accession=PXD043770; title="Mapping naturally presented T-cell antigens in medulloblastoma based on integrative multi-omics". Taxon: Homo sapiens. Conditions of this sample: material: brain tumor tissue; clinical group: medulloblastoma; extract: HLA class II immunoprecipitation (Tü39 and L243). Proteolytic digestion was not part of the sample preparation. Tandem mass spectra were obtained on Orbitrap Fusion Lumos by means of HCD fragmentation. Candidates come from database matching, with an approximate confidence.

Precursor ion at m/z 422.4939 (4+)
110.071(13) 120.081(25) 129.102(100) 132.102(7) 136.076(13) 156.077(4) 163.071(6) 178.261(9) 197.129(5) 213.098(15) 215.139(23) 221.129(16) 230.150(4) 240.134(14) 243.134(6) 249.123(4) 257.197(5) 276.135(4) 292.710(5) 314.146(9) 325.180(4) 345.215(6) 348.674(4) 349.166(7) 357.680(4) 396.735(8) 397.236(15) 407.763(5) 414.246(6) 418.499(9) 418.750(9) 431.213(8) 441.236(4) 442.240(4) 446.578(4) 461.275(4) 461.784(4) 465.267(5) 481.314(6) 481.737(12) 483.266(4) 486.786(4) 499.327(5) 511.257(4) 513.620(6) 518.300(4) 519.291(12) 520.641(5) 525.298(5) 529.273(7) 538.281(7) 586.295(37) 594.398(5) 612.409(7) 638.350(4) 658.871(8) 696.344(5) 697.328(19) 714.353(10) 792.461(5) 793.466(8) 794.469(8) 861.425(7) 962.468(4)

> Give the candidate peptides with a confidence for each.
IEKKILTFQGSKTHG
Match confidence: firm, 99%

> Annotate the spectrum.
  213.10 y2
  314.15 y3
  442.24 y4
  529.27 y5
  586.30 y6
  714.35 y7
  357.68 y7^2
  861.43 y8
  431.21 y8^2
  962.47 y9
  481.74 y9^2
  538.28 y10^2
  658.87 y12^2
  525.30 y14^3
  243.13 b2
  499.33 b4
  612.41 b5
  511.26 y5-18
  696.34 y7-18
  697.33 y7-17
  348.67 y7-18^2
  349.17 y7-17^2
  481.31 b4-18
  594.40 b5-18
  215.14 a2
  221.13 internal TF-28
  230.15 internal KT
  249.12 internal TF
  257.20 internal KK
  276.14 internal FQ
  110.07 immonium H
  120.08 immonium F

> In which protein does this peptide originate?
Neuronal cell adhesion molecule (NRCAM, Q92823), residues 899 to 913.

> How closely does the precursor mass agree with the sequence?
Theory gives m/z 422.4939; the error is then 0.0 ppm.

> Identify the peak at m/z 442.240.
The peak at m/z 442.240 is assigned to y4, which represents the last 4 residues (KTHG), charge 1+.